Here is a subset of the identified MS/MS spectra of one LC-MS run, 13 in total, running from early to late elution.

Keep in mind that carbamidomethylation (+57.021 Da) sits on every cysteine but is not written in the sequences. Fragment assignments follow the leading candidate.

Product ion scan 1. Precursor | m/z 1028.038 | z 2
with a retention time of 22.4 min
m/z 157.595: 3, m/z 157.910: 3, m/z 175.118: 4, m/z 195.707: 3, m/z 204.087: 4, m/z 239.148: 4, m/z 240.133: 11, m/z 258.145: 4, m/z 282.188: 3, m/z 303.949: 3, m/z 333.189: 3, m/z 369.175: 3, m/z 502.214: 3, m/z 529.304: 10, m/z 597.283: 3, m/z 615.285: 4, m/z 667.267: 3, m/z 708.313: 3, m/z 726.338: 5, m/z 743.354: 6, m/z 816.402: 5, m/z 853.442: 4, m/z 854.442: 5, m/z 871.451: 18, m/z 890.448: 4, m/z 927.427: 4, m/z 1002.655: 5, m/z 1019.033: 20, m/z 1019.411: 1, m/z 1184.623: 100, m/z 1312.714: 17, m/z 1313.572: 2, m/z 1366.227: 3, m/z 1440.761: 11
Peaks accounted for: 1184.623 [y12], 1019.033 [parent-H2O++], 871.451 [b7], 1312.714 [y13], 1440.761 [y14], 240.133 [b2-H2O], 529.304 [y5], 743.354 [b6], 726.338 [b6-NH3], 854.442 [b7-NH3], 853.442 [b7-H2O], 258.145 [b2], 175.118 [y1], 890.448 [y17-H2O++], 502.214 [b4], 333.189 [y3], 369.175 [b3-H2O], 597.283 [b5-H2O]
Top candidate: EKEDLQKPTAVEASPVASR [0.90]
Modified residues: none
Molecular formula: C87H147N25O32
Measured neutral mass: 2054.061 Da

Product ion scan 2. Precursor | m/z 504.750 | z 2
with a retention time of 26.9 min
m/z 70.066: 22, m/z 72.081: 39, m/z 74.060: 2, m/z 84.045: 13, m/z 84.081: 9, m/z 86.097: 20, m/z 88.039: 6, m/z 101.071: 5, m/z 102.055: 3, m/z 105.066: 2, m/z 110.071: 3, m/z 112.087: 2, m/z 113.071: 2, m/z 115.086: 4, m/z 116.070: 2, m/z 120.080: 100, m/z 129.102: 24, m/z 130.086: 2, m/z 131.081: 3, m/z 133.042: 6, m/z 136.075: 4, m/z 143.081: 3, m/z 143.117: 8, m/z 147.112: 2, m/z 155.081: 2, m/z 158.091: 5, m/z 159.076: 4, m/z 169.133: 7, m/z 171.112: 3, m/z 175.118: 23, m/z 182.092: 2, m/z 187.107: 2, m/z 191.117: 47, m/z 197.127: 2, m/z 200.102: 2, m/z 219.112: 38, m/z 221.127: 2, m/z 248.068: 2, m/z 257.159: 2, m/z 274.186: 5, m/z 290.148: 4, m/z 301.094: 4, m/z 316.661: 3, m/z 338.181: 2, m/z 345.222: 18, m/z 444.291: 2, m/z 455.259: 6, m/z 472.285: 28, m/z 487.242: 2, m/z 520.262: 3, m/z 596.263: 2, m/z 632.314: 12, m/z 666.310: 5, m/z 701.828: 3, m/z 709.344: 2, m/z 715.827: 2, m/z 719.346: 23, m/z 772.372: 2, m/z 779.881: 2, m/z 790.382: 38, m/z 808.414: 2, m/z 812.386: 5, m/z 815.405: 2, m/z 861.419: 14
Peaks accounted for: 120.080 [imm F], 191.117 [a2], 790.382 [y7], 219.112 [b2], 472.285 [y4], 175.118 [y1], 719.346 [y6], 70.066 [imm P], 86.097 [imm L/I], 861.419 [y8], 632.314 [y5], 455.259 [y4-NH3], 133.042 [imm C(cam)], 158.091 [y1-NH3], 290.148 [b3], 115.086 [internal AA-CO], 159.076 [internal AS], 316.661 [y5++], 131.081 [internal AS-CO], 143.081 [internal AA], 772.372 [y7-H2O], 248.068 [internal SC], 112.087 [imm R-NH3]
Top candidate: FAASCPSLR [0.99]
Modified residues: only the fixed ones
Molecular formula: C43H69N13O13S
Measured neutral mass: 1007.485 Da

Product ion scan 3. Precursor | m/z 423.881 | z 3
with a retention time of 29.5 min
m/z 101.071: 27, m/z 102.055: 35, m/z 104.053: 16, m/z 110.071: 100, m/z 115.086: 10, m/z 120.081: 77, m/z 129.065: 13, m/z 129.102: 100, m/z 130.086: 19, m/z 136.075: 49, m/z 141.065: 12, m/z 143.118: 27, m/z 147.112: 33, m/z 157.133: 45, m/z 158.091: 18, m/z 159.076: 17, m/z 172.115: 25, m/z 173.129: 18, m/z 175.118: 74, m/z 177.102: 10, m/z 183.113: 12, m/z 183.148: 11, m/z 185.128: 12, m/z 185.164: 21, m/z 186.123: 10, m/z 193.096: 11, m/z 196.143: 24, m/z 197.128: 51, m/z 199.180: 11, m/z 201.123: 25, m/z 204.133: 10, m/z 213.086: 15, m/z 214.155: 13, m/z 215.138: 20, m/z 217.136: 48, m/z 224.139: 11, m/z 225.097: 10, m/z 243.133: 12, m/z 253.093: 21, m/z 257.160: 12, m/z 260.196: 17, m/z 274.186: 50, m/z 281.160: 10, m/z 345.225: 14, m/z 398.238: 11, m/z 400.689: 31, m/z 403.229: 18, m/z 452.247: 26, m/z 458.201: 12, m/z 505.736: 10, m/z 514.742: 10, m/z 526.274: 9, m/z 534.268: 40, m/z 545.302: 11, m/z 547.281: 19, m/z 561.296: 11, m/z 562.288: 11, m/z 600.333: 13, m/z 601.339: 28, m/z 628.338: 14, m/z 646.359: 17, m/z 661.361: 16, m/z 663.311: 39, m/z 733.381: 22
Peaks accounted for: 110.071 [imm H], 175.118 [y1], 274.186 [y2], 534.268 [y4], 663.311 [y5], 102.055 [imm E], 400.689 [y6++], 101.071 [a1], 452.247 [b4-H2O], 403.229 [y3], 158.091 [y1-NH3], 104.053 [imm M], 214.155 [a2], 458.201 [y7++], 257.160 [y2-NH3], 224.139 [b2-H2O], 505.736 [y8-H2O++], 514.742 [y8++]
Top candidate: QLLDHEMEVR [0.99]
Modified residues: none
Molecular formula: C53H88N16O18S
Measured neutral mass: 1268.621 Da

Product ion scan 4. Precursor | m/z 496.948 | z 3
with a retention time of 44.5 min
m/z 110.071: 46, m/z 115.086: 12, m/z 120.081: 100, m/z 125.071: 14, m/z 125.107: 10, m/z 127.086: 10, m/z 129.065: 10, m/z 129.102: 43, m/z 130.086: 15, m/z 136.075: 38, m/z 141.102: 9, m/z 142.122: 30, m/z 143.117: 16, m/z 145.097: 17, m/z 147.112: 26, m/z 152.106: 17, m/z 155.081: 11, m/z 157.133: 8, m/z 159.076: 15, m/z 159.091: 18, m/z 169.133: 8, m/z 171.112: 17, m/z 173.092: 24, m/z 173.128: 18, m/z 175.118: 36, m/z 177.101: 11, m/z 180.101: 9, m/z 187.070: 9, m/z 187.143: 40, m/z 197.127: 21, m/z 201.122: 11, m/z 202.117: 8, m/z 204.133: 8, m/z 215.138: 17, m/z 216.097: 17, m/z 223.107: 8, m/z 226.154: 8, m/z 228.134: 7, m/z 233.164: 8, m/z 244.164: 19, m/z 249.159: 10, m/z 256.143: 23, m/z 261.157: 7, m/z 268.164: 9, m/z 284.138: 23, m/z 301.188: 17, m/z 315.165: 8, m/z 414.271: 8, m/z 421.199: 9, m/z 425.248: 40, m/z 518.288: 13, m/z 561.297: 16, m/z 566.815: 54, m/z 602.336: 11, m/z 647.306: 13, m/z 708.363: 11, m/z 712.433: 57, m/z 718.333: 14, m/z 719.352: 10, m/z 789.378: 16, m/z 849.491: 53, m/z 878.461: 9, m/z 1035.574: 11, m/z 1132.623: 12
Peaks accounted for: 712.433 [y7], 566.815 [y10++], 849.491 [y8], 110.071 [imm H], 129.102 [y1-H2O], 187.143 [a2], 425.248 [y8++], 147.112 [y1], 197.127 [b2-H2O], 244.164 [y2], 159.091 [imm W], 301.188 [y3], 215.138 [b2], 130.086 [y1-NH3], 518.288 [y9++], 1132.623 [y10], 1035.574 [y9], 602.336 [y11++], 421.199 [internal PWH], 268.164 [b3-H2O], 414.271 [y4], 226.154 [y2-H2O]
Top candidate: LTAAPWHGIQLGPK [0.99]
Modified residues: none
Molecular formula: C70H109N19O17
Measured neutral mass: 1487.822 Da

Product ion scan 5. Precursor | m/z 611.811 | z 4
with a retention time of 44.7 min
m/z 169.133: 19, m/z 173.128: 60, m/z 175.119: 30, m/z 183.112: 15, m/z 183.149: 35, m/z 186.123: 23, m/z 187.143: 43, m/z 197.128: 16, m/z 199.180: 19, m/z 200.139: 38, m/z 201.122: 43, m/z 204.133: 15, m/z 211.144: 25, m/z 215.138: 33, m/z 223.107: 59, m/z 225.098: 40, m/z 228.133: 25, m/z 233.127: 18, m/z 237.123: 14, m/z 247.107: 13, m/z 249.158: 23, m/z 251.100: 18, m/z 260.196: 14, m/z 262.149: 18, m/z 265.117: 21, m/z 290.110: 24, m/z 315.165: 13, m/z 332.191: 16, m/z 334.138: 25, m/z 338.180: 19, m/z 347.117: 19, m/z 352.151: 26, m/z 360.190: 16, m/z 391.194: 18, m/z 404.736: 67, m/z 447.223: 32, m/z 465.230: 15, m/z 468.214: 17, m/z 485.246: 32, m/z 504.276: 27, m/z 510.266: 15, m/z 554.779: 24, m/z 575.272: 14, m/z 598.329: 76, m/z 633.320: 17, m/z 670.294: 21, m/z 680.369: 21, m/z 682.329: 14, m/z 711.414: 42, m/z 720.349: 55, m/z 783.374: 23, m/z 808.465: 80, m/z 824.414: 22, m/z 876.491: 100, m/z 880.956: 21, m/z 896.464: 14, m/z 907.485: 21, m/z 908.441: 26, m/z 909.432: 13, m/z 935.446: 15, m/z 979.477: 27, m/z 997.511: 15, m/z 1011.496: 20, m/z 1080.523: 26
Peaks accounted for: 720.349 [y6], 225.098 [b2], 175.119 [y1], 504.276 [y4], 338.180 [b3], 262.149 [y2], 391.194 [y3], 633.320 [y5], 575.272 [b10++]
Top candidate: SHINTKDDTHYVSLISELESR [0.90]
Modified residues: none
Molecular formula: C104H166N30O38
Measured neutral mass: 2443.215 Da

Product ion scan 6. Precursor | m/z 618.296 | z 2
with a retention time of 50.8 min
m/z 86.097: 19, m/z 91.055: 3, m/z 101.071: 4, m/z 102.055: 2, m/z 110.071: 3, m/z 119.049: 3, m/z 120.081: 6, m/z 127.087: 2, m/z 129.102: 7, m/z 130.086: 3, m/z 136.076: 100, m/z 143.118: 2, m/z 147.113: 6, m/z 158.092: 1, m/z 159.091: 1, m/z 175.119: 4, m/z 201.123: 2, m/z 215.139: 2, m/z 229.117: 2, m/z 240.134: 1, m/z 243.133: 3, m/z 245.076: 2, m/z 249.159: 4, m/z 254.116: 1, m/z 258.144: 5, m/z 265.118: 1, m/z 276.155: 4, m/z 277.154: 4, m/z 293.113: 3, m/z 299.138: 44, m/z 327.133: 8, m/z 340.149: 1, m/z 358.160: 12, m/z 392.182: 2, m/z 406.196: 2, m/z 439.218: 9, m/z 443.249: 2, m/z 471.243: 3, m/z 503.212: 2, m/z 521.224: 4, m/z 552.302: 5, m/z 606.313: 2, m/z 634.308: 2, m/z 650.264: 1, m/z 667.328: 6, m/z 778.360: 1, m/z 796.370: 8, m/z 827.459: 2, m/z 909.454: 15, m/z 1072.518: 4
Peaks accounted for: 136.076 [imm Y], 299.138 [a2], 86.097 [imm L/I], 909.454 [y7], 358.160 [internal LED], 439.218 [y3], 327.133 [b2], 796.370 [y6], 129.102 [y1-H2O], 147.113 [y1], 667.328 [y5], 552.302 [y4], 258.144 [y2-H2O], 276.155 [y2], 249.159 [internal YL-CO], 277.154 [internal YL], 521.224 [internal YLED], 1072.518 [y8], 293.113 [internal YE], 243.133 [internal LE], 471.243 [internal LEDL], 130.086 [y1-NH3], 215.139 [internal LE-CO], 245.076 [internal ED], 392.182 [internal DLY], 102.055 [imm E], 201.123 [internal DL-CO], 229.117 [internal DL], 406.196 [internal YLE], 778.360 [y6-H2O], 340.149 [internal LED-H2O], 265.118 [internal YE-CO]
Top candidate: YYLEDLYEK [0.99]
Modified residues: none
Molecular formula: C59H82N10O19
Measured neutral mass: 1234.577 Da

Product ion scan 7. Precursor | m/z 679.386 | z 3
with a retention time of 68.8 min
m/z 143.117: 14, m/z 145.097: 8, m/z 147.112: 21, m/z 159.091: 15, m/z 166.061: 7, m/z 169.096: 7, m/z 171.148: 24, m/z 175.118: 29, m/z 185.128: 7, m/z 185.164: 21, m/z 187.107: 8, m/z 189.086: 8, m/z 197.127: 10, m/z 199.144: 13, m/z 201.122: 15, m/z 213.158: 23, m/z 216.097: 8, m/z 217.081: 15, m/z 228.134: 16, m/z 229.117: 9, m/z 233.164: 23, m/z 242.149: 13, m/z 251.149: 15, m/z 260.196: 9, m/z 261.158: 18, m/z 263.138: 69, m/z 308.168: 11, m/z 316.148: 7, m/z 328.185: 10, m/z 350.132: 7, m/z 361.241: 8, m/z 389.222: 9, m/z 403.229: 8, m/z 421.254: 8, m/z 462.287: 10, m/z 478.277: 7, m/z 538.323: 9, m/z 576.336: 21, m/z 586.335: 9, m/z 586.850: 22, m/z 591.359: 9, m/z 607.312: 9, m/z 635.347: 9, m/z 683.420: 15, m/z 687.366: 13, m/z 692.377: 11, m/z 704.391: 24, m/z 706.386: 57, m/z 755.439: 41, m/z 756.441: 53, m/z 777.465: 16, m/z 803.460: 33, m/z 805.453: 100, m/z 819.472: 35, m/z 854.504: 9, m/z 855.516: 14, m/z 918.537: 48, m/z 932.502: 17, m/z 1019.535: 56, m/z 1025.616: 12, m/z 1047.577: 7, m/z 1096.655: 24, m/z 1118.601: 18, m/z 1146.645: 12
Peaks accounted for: 805.453 [b8], 706.386 [b7], 1019.535 [y9], 918.537 [b9], 803.460 [y7], 704.391 [y6], 213.158 [internal VL], 576.336 [y5], 147.112 [y1], 185.164 [internal VL-CO], 1118.601 [y10], 932.502 [y8], 228.134 [internal VQ], 201.122 [internal LD-CO], 217.081 [internal SE], 251.149 [b2], 687.366 [y6-NH3], 308.168 [b3], 462.287 [y4], 328.185 [internal LDV], 229.117 [internal LD], 591.359 [b6], 260.196 [y2], 189.086 [internal SE-CO], 216.097 [internal NT], 187.107 [internal VS], 403.229 [b8++], 421.254 [b4], 361.241 [y3], 316.148 [internal VSE], 478.277 [b5], 169.096 [internal VS-H2O]
Top candidate: IHGLGLDVLVSEVQNTTLK [0.99]
Modified residues: none
Molecular formula: C90H154N24O29
Measured neutral mass: 2035.136 Da

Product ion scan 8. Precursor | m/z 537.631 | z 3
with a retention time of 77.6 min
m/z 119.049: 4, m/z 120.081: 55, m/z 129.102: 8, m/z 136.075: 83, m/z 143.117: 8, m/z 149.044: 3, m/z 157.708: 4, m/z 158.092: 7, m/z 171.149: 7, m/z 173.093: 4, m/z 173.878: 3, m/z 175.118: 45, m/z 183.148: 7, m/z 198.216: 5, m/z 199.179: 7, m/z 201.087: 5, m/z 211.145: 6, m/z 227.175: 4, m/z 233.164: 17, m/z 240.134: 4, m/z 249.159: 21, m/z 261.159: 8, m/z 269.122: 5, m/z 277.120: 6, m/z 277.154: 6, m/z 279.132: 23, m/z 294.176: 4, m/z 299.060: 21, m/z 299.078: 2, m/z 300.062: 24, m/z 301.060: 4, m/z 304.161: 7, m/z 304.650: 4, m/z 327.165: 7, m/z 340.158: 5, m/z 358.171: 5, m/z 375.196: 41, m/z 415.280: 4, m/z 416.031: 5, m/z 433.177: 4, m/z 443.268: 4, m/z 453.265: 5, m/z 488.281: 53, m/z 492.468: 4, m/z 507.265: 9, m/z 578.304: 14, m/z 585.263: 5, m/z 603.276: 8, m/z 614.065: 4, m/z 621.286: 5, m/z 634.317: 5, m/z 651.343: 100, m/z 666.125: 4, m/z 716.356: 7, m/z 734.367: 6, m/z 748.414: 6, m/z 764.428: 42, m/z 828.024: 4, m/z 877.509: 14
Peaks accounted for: 651.343 [y5], 136.075 [imm Y], 120.081 [imm F], 488.281 [y4], 175.118 [y1], 764.428 [y6], 375.196 [y3], 249.159 [internal LY-CO], 233.164 [a2], 877.509 [y7], 603.276 [b6-H2O], 261.159 [b2], 304.161 [y2], 199.179 [internal IL-CO], 716.356 [b7-H2O], 158.092 [y1-NH3], 277.120 [internal FE], 277.154 [internal LY], 734.367 [b7], 621.286 [b6], 358.171 [y3-NH3], 634.317 [y5-NH3], 201.087 [internal AE], 227.175 [internal IL], 173.093 [internal AE-CO]
Top candidate: IFESGSILLYLAER [0.99]
Modified residues: none
Molecular formula: C75H119N17O22
Measured neutral mass: 1609.871 Da

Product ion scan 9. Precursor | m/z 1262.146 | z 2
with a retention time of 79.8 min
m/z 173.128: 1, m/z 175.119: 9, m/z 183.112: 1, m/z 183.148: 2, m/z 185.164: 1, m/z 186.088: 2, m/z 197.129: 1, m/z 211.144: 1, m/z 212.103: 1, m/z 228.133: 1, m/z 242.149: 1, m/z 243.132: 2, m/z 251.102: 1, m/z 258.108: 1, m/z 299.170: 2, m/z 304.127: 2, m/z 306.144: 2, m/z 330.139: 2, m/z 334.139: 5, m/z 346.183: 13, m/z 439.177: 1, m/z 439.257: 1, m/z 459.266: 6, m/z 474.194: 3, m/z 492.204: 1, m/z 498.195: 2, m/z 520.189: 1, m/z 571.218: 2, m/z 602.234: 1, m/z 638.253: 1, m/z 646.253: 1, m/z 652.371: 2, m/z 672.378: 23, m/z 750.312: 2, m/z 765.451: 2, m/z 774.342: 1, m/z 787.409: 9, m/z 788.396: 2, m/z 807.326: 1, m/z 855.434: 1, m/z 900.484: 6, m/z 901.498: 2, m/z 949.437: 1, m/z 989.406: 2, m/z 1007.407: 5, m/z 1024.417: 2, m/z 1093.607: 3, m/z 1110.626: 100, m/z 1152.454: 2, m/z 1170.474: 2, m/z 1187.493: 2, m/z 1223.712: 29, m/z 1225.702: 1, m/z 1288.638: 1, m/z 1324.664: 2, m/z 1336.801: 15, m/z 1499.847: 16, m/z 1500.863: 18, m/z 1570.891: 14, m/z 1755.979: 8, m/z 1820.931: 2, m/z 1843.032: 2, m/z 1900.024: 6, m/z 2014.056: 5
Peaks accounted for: 1110.626 [y10], 1223.712 [y11], 672.378 [y6], 1499.847 [y13], 1336.801 [y12], 1570.891 [y14], 346.183 [y3], 175.119 [y1], 787.409 [y7], 1755.979 [y16], 900.484 [y8], 1900.024 [y18], 459.266 [y4], 334.139 [b3-H2O], 1007.407 [b11-NH3], 2014.056 [y19], 1093.607 [y10-NH3], 1843.032 [y17], 1024.417 [b11], 750.312 [b8-H2O], 1170.474 [b12-NH3], 183.148 [internal IP-CO], 1187.493 [b12], 330.139 [internal SANG], 186.088 [internal AN], 492.204 [b5-H2O], 439.177 [b4], 807.326 [b9-H2O], 251.102 [internal YS], 211.144 [internal IP], 439.257 [internal PLLD]
Top candidate: STYSANGSGQAYIIPLLDNVIGNR [0.99]
Modified residues: none
Molecular formula: C110H175N31O37
Measured neutral mass: 2522.277 Da

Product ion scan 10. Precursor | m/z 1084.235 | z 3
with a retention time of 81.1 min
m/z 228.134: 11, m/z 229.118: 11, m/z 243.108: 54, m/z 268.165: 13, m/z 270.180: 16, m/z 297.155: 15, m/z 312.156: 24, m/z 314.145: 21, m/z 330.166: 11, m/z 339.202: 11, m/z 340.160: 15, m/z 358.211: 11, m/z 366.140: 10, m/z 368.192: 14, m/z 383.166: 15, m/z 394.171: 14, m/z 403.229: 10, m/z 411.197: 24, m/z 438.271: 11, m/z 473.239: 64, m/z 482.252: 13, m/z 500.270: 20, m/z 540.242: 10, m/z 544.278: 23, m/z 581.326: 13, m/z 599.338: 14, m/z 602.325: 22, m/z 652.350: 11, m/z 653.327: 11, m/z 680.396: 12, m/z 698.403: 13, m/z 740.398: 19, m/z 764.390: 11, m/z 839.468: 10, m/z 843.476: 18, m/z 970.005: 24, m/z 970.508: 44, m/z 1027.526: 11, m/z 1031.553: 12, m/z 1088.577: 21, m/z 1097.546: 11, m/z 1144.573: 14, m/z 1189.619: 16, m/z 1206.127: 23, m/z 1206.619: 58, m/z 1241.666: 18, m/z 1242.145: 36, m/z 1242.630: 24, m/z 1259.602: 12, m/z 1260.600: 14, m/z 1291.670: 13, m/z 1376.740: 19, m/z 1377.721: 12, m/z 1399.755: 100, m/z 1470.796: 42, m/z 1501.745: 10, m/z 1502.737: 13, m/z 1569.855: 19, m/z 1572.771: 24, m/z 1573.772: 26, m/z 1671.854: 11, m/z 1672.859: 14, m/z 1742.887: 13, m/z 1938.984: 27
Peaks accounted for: 473.239 [internal PLFD], 1206.619 [y22++ M+1], 243.108 [b3], 970.508 [y18++ M+1], 1938.984 [y18], 1573.772 [y14 M+1], 970.005 [y18++], 312.156 [internal DPV], 1572.771 [y14], 1206.127 [y22++], 602.325 [y6], 314.145 [b4], 843.476 [y8], 270.180 [internal VGL], 383.166 [b5-H2O], 1144.573 [y10], 1672.859 [y15 M+1], 1260.600 [y11 M+1], 1742.887 [y16], 1502.737 [y13 M+1], 268.165 [internal VAP], 1259.602 [y11], 1671.854 [y15], 438.271 [internal PVAVA], 653.327 [b8-NH3], 358.211 [y7++], 652.350 [b8-H2O], 1027.526 [y19++], 403.229 [y4], 540.242 [b7-NH3], 1501.745 [y13]
Top candidate: NGAASVGLVAPLFDPVAVANKDWDQIAQNAAK [0.90]
Modified residues: none
Molecular formula: C145H228N40O45
Measured neutral mass: 3249.683 Da

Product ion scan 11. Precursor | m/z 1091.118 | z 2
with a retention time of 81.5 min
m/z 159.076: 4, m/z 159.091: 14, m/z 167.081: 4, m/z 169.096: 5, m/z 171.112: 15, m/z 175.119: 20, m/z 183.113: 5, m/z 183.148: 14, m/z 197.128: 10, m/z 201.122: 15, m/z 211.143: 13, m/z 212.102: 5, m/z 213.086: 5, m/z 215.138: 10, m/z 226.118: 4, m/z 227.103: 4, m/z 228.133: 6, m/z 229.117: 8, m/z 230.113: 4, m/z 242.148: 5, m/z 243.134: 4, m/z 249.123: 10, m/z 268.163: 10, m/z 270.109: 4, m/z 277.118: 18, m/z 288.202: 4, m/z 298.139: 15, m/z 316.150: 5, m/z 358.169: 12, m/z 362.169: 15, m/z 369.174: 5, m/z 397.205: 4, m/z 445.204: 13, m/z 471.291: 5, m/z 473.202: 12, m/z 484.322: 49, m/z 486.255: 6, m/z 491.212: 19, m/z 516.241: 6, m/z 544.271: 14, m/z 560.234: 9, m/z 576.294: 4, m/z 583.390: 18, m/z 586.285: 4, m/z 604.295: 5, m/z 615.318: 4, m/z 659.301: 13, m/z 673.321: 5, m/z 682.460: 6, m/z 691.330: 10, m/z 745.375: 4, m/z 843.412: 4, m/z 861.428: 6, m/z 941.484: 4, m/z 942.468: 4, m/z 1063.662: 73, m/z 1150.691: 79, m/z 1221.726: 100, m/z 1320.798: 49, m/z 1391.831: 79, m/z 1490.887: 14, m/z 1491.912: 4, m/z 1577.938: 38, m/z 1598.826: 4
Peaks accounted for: 1221.726 [y12], 1150.691 [y11], 1391.831 [y14], 1063.662 [y10], 1320.798 [y13], 484.322 [y4], 1577.938 [y16], 175.119 [y1], 491.212 [b4], 583.390 [y5], 277.118 [b2], 298.139 [internal DIS-H2O], 362.169 [internal FVD], 171.112 [internal VA], 201.122 [internal IS], 1490.887 [y15], 473.202 [b4-H2O], 358.169 [b3-H2O], 249.123 [a2], 691.330 [b6], 197.128 [internal VP], 229.117 [internal DI], 682.460 [y6], 861.428 [b8], 212.102 [internal PN], 604.295 [b5], 673.321 [b6-H2O], 183.113 [internal IS-H2O], 242.148 [internal AVA], 316.150 [internal DIS], 586.285 [b5-H2O], 159.076 [internal AS], 1598.826 [b16], 843.412 [b8-H2O], 288.202 [y2]
Top candidate: EFVDISVAVASPNGLVVPVLR [0.99]
Modified residues: none
Molecular formula: C100H165N25O29
Measured neutral mass: 2180.221 Da

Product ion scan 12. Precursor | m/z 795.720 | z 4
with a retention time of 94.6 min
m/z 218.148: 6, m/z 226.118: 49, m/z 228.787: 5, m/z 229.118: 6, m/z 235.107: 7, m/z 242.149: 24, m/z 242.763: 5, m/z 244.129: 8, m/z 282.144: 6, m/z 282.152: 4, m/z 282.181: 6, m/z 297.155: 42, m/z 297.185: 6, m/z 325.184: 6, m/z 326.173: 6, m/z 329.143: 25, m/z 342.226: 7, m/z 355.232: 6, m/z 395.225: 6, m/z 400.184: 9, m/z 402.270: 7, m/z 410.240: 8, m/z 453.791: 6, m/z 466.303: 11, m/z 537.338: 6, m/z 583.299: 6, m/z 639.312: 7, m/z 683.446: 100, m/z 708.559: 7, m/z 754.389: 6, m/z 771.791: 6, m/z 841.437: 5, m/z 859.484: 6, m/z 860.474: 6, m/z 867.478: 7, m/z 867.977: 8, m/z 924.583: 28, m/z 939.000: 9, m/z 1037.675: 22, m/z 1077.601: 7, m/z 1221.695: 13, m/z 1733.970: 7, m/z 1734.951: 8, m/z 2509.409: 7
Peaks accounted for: 683.446 [y7], 226.118 [internal PQ], 297.155 [internal PQA], 924.583 [y9], 329.143 [b4], 242.149 [internal LQ], 1037.675 [y10], 466.303 [internal PLALA], 400.184 [b5], 867.977 [b18++ M+1], 410.240 [internal PQAL], 1733.970 [b18], 402.270 [y4], 342.226 [y7++], 867.478 [b18++], 639.312 [b8-H2O], 537.338 [internal PLALAA], 355.232 [internal LQI], 218.148 [y2], 282.181 [internal PLA], 325.184 [internal VPQ], 841.437 [b10]
Top candidate: AAADALSGLALQIRPADVPQALLQIPLALAAK [0.90]
Modified residues: none
Molecular formula: C144H247N39O41
Measured neutral mass: 3178.851 Da

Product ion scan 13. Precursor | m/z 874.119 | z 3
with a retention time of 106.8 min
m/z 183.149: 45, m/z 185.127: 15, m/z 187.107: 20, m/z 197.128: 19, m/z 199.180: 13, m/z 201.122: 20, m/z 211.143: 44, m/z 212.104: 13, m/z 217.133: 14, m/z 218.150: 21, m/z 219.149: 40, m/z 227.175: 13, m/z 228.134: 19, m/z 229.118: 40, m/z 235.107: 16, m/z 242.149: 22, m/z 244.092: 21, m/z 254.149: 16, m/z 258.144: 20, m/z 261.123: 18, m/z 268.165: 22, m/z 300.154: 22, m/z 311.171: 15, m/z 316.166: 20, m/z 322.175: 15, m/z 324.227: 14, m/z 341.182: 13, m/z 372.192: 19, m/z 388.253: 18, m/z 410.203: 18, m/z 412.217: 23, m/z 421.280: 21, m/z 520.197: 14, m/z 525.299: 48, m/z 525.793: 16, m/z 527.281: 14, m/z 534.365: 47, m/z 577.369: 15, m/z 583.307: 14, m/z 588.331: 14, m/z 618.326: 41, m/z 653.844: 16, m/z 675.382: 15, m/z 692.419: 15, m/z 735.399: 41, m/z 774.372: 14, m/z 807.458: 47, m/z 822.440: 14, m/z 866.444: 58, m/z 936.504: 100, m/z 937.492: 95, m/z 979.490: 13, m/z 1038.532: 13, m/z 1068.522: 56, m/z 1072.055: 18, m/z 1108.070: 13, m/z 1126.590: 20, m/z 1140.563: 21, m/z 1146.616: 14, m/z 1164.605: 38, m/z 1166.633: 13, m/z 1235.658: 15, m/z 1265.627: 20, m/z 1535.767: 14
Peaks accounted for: 937.492 [y9], 866.444 [y8], 1068.522 [y10], 534.365 [internal PPLII], 735.399 [y7], 219.149 [a2], 242.149 [internal AAV], 300.154 [internal IDA], 218.150 [y2], 421.280 [internal PPLI], 201.122 [y2-NH3], 388.253 [y4], 324.227 [internal PLI], 588.331 [y6]
Top candidate: FVPPLIISADEIDAAMAMFEAAVAK [0.90]
Modified residues: none
Molecular formula: C120H190N26O35S2
Measured neutral mass: 2619.335 Da

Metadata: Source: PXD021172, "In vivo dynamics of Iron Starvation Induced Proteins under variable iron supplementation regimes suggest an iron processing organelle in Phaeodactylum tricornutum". The sample material stems from Phaeodactylum tricornutum. Sample conditions: material: cells. The digesting enzyme was trypsin. The peptides were measured on Q Exactive Plus.